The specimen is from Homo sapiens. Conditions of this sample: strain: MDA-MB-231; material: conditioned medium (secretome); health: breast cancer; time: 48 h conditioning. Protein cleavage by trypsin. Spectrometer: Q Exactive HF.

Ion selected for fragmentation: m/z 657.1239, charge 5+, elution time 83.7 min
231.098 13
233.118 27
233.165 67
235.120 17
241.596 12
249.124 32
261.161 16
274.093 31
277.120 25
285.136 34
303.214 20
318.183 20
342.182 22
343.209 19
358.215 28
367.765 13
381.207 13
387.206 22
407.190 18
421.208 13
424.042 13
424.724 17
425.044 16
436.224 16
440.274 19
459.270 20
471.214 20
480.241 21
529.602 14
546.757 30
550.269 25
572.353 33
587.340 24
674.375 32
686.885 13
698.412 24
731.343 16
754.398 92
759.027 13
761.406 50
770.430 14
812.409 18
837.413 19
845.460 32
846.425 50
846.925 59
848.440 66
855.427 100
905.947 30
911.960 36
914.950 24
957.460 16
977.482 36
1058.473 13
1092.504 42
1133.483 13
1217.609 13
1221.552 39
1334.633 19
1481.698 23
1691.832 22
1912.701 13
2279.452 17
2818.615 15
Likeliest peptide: FGLYYSLFEWFHPLFLEDESSSFHKR
P(correct): 99%
Modifications: none
Explained intensity: 43%
Protein: Plasma alpha-L-fucosidase (FUCA2, Q9BTY2)
Position in protein: 177-202
Neutral mass: 3280.583 Da
What each peak is: y2 +KR (303.214) | y3 +H (440.274) | y4 +F (587.340) | y5 +S (674.375) | y6 +S (761.406) | y6^2+ (381.207) | y7 +S (848.440) | y7^2+ (424.724) | y8 +E (977.482) | y9 +D (1092.504) | y9^2+ (546.757) | y10 +E (1221.552) | y11 +L (1334.633) | y12 +F (1481.698) | y14 +PL (1691.832) | y14^2+ (846.425) | y15^2+ +H (914.950) | b3 +FGL (318.183) | b6 +YYS (731.343) | y8-H2O^2+ (480.241) | y14-H2O^2+ (837.413) | y15-H2O^2+ (905.947) | int(PLF) (358.215) | int(WFH) (471.214) | y14^2+ isotope (846.925)